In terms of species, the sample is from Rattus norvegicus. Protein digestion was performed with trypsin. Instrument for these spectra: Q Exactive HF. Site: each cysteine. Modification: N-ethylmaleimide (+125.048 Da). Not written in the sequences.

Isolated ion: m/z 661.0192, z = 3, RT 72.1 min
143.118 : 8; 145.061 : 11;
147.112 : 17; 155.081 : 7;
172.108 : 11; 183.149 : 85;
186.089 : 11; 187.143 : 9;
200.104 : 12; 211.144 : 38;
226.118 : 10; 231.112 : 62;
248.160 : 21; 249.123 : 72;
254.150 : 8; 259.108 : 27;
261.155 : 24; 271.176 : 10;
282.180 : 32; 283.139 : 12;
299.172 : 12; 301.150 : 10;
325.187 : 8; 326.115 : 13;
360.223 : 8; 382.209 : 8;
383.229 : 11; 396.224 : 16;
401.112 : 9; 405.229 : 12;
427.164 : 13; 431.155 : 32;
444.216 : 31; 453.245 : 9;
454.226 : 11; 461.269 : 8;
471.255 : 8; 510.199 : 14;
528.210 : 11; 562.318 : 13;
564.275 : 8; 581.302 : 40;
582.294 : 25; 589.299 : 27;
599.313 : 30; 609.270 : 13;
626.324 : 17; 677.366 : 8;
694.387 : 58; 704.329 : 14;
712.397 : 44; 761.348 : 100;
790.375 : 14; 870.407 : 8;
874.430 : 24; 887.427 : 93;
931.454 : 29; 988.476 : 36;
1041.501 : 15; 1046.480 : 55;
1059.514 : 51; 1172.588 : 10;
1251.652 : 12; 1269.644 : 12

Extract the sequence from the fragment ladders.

Precursor (3+) at m/z 661.0192: neutral mass 1980.036 Da.

y series, read from the C-terminus, beginning at water plus a proton (19.018):
y1 147.112: +128.094 = K
y2 261.155: +114.043 = N
y3 360.223: +99.068 = V
y4 461.269: +101.046 = T
y5 562.318: +101.049 = T
y6 790.375: +228.057 = C(+125.05)
y7 887.427: +97.052 = P
y8 988.476: +101.049 = T
y9 1059.514: +71.038 = A
y10 1172.588: +113.074 = L/I
y11 1269.644: +97.056 = P
Subtracting the last y ion from MH+: 711.40 = residues left unassigned

b-ion ladder, read starting at the N-terminus, from a single proton (1.007):
b2 200.104: +199.097 = a gap consistent with A + Q
b3 301.150: +101.046 = T
b5 471.255: +170.105 = a gap consistent with A + V, or G + L/I
b 599.313: +128.058 = a gap consistent with Q, or A + G
b 712.397: +113.084 = L/I

That gives [199.097]T[170.105][128.058]LPLATPCTTVNK; these steps do not settle the rest. L stands for leucine or isoleucine, which have the same mass.

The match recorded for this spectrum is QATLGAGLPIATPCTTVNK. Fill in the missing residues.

QA accounts for the 199.097 gap (calc. 199.096).
LG accounts for the 170.105 gap (calc. 170.106).
AG accounts for the 128.058 gap (calc. 128.059).
Its calculated mass is 1980.035 Da, and the precursor gives 1980.036.

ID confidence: high, 99%
Matched peaks:
147.112 → y1
172.108 → a2
183.149 → int. LP-CO
186.089 → int. GAG
200.104 → b2
211.144 → int. LP
261.155 → y2
282.180 → int. PIA
283.139 → b3-H2O
299.172 → int. LGAG
301.150 → b3
326.115 → int. PC
360.223 → y3
383.229 → int. PIAT
396.224 → b4-H2O
427.164 → int. TPC
431.155 → int. CTT
444.216 → y7^2
453.245 → b5-H2O
454.226 → b5-NH3
461.269 → y4
471.255 → b5
528.210 → int. TPCT
562.318 → y5
581.302 → b7-H2O
599.313 → b7
626.324 → y11-H2O^2
694.387 → b8-H2O
712.397 → b8
790.375 → y6
870.407 → y7-NH3
887.427 → y7
988.476 → y8
1041.501 → y9-H2O
1059.514 → y9
1172.588 → y10
1269.644 → y11